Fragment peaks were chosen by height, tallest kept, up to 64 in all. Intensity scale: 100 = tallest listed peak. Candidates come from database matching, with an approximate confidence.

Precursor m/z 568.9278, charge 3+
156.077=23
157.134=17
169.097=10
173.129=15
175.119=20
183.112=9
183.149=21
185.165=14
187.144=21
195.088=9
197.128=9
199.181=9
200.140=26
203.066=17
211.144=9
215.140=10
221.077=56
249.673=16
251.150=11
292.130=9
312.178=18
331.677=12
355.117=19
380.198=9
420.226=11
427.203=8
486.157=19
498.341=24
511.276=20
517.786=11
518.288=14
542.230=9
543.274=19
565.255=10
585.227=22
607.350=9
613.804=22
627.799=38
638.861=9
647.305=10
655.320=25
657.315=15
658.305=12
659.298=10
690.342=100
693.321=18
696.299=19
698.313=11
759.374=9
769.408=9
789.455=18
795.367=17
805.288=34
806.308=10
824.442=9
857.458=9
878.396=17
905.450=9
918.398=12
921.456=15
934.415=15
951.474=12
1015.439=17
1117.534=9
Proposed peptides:
1. AKVDEFPLC[Carbamidomethyl]GHMVSD (0.99)
Modified residues: carbamidomethylation on C9 | Molecular formula: C73H113N19O24S2 | Error: -1.8 ppm | Intensity explained: 39% | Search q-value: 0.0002 | Termini: one end was not made by the enzyme
Peak assignments:
m/z 183.11: b2-NH3
m/z 200.14: b2
m/z 203.07: y2-H2O
m/z 221.08: y2
m/z 355.12: internal C[Carbamidomethyl]GH
m/z 486.16: internal C[Carbamidomethyl]GHM
m/z 543.27: b5
m/z 565.26: internal PLC[Carbamidomethyl]GH
m/z 627.80: b11 2+
m/z 690.34: b6
m/z 693.32: b12 2+
m/z 696.30: internal PLC[Carbamidomethyl]GHM
m/z 805.29: y7
m/z 918.40: y8
m/z 1015.44: y9
m/z 1117.53: b10

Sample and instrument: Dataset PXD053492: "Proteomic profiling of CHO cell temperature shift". The biological source of the sample is Cricetulus griseus. Conditions of this sample: strain: CHO-K1 (monoclonal antibody producing); material: cells; medium: SFM-II; treatment: 37 °C (no shift). The peptides come from proteins digested with trypsin. Acquisition: HCD on Orbitrap Eclipse.